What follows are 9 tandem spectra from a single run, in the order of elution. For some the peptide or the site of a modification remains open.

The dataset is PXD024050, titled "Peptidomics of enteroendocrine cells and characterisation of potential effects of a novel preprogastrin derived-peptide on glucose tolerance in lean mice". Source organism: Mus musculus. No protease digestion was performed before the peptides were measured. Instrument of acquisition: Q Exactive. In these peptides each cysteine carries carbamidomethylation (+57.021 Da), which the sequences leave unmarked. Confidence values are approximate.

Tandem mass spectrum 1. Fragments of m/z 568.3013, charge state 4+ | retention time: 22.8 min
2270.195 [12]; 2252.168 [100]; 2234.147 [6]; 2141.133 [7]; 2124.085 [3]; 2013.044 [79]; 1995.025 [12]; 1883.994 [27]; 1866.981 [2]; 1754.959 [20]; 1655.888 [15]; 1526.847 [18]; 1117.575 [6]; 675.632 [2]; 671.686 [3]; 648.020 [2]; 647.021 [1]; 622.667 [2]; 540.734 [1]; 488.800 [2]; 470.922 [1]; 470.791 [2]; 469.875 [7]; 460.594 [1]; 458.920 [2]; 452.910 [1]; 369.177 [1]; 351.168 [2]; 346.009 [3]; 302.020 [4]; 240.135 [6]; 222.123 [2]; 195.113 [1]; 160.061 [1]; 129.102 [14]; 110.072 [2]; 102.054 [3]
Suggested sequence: EKEEVEFRSHAKFAGPRPR (good, 90%)
Order taken from the database: R8-R19
Fragment assignments: {"102.054": "a1", "110.072": "immonium H", "240.135": "b2-18", "369.177": "b3-18", "460.594": "y12^3", "671.686": "y17^3", "1526.847": "y13", "1655.888": "y14", "1754.959": "y15", "1866.981": "y16-17", "1883.994": "y16", "1995.025": "y17-18", "2013.044": "y17", "2141.133": "y18"}

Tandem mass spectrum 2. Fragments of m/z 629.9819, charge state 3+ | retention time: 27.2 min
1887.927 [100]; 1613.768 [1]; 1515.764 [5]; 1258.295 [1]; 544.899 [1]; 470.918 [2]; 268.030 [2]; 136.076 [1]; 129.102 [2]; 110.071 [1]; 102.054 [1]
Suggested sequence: SAVDRSEWTETTRPPR (tentative, 60%) / anything else (tentative, 40%)
Fragment assignments: {"102.054": "immonium E", "1515.764": "y12", "1613.768": "y13-17", "1887.927": "precursor"}

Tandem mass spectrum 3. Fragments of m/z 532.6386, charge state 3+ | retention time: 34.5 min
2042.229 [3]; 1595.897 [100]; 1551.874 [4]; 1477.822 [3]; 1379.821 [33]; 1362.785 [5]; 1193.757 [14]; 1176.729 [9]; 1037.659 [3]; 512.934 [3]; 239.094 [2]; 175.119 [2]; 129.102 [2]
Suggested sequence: TDGEPRARLGALLAR (tentative, 60%) / anything else (tentative, 40%)
Fragment assignments: {"175.119": "y1", "1176.729": "y11-17", "1193.757": "y11", "1362.785": "y13-17", "1379.821": "y13", "1477.822": "y14-17", "1595.897": "precursor"}

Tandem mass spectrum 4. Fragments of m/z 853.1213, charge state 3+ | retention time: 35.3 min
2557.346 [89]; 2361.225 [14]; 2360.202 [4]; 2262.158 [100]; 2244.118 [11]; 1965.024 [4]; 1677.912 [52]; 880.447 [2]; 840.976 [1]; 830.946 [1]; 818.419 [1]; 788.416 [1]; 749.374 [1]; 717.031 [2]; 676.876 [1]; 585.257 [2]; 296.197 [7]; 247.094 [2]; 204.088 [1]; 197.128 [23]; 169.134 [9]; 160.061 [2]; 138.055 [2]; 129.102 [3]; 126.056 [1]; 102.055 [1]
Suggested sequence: PVVPAEATDPVEQRAQEAPRRQL (tentative, 60%) / anything else (tentative, 40%)
Fragment assignments: {"102.055": "immonium E", "169.134": "a2", "197.128": "b2", "296.197": "b3", "676.876": "y11^2", "830.946": "y14-17^2", "880.447": "b9", "1677.912": "y14", "1965.024": "y17", "2262.158": "y20", "2361.225": "y21", "2557.346": "precursor"}

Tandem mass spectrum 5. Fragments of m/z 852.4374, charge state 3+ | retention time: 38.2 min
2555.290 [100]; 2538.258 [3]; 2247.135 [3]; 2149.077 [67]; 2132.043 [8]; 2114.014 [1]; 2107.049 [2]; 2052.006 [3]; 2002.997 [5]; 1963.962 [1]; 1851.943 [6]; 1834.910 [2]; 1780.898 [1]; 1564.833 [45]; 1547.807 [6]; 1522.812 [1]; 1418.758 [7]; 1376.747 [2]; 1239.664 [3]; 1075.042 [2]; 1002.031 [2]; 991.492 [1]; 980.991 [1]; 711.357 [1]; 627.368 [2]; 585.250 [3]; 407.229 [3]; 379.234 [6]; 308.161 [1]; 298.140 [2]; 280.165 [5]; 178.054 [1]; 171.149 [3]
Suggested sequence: [Gln->pyro-Glu]-QPVVPAEATDPVEQRAQEAPRRQ (good, 90%)
Order taken from the database: Q1-V3, A6-E7, T9-D10, P11-E13, Q14-E18, A19-Q23
Fragment assignments: {"280.165": "a3", "298.140": "int. PAE", "308.161": "b3", "379.234": "a4", "407.229": "b4", "585.250": "int. PAEATD", "627.368": "y5", "1075.042": "y19^2", "1239.664": "y10", "1547.807": "y13-17", "1564.833": "y13", "1780.898": "y15", "1834.910": "y16-17", "1851.943": "y16", "1963.962": "y17-17", "2052.006": "y18", "2132.043": "y19-17", "2149.077": "y19", "2555.290": "precursor"}

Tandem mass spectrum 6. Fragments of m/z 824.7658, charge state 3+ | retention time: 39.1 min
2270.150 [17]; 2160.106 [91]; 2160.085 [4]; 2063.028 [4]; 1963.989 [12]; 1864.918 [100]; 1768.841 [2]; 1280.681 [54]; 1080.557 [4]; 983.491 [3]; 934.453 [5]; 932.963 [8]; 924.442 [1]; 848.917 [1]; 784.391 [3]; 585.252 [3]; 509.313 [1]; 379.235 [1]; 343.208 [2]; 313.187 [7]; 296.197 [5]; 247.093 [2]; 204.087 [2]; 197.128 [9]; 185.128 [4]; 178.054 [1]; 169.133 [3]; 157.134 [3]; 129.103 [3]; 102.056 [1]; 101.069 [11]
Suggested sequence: LAQPVVPAEATDPVEQRAQEAPR (good, 90%)
Order taken from the database: L1-A2, P4-V5, P7-A8, A10-D12, P13-E20, A21-R23
Fragment assignments: {"102.056": "immonium E", "157.134": "a2", "169.133": "int. PV-28", "185.128": "b2", "197.128": "int. PV", "296.197": "int. PVV", "313.187": "b3", "343.208": "y3", "509.313": "b5", "585.252": "int. PAEATD", "784.391": "y14^2", "848.917": "y15^2", "924.442": "y17-17^2", "932.963": "y17^2", "1080.557": "y20^2", "1280.681": "y11", "1864.918": "y17", "1963.989": "y18", "2160.106": "y20", "2270.150": "y21-18"}

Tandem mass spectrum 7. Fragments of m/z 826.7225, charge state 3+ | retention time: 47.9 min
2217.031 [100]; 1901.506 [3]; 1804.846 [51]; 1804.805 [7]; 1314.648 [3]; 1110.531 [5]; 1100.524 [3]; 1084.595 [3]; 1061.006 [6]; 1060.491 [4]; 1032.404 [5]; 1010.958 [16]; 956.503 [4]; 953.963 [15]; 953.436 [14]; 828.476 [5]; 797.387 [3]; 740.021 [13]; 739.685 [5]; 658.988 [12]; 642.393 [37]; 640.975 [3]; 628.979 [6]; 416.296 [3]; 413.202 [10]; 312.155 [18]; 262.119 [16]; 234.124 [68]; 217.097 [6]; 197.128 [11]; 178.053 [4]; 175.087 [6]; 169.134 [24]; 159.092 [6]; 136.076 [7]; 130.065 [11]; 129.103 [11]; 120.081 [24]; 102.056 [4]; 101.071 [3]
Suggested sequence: NFPVDTPDDYETQQWPERKL (good, 90%)
Order taken from the database: N1-F2, P7-T12, P16-E17, R18-L20
Fragment assignments: {"101.071": "immonium Q", "102.056": "immonium E", "120.081": "immonium F", "136.076": "immonium Y", "159.092": "immonium W", "169.134": "int. PV-28", "197.128": "int. PV", "234.124": "a2", "262.119": "b2", "312.155": "int. PVD", "413.202": "int. PVDT", "416.296": "y3", "642.393": "y5", "739.685": "y18^3", "828.476": "y6", "953.436": "y15^2", "1010.958": "y16^2", "1060.491": "y17^2", "1084.595": "y8", "1100.524": "y18-17^2", "1804.846": "y14", "2217.031": "y18"}

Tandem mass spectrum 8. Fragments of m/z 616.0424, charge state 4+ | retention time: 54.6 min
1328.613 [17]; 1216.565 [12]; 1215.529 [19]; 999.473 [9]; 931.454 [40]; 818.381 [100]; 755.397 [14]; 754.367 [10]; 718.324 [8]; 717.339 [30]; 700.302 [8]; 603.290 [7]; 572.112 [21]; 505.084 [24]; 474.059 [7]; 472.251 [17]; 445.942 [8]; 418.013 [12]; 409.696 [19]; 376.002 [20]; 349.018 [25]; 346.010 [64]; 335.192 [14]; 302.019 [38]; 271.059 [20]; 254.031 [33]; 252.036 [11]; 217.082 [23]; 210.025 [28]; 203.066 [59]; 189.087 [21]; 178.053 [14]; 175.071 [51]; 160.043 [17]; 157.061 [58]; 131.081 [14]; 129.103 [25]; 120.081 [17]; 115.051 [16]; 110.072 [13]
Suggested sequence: SDSEEDVRALEADLLTNMHTSK (good, 90%)
Order taken from the database: S1-D2, S3-L15, T20-K22
Fragment assignments: {"110.072": "immonium H", "129.103": "y1-18", "175.071": "a2", "203.066": "b2", "335.192": "y3", "409.696": "y7^2", "472.251": "y4", "603.290": "y5", "700.302": "y6-17", "717.339": "y6", "818.381": "y7"}

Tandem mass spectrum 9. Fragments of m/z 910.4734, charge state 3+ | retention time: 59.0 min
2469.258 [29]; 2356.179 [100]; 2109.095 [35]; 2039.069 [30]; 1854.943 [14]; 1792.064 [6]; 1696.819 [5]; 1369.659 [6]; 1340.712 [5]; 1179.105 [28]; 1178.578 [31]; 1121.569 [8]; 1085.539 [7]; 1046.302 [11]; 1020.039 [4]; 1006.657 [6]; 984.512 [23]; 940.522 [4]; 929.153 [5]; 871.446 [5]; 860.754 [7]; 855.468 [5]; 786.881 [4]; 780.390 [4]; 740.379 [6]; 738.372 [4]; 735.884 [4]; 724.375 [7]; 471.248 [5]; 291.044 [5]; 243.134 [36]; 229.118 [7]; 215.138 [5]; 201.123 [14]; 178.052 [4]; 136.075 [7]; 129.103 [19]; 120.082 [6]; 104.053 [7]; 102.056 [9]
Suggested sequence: ADQRVLTAEEKKELENLAAMDLEL (good, 90%)
Order taken from the database: A1-A8, E10-N16, L17-A18, A19-D21, E23-L24
Fragment assignments: {"102.056": "immonium E", "104.053": "immonium M", "201.123": "int. DL-28", "215.138": "int. LT", "229.118": "int. DL", "243.134": "y2-18", "471.248": "y4-18", "735.884": "y13-18^2", "855.468": "b8", "984.512": "b9", "1020.039": "b18^2", "1121.569": "y20-17^2", "1178.578": "b21^2", "1854.943": "b16", "2039.069": "b18", "2356.179": "b21", "2469.258": "b22"}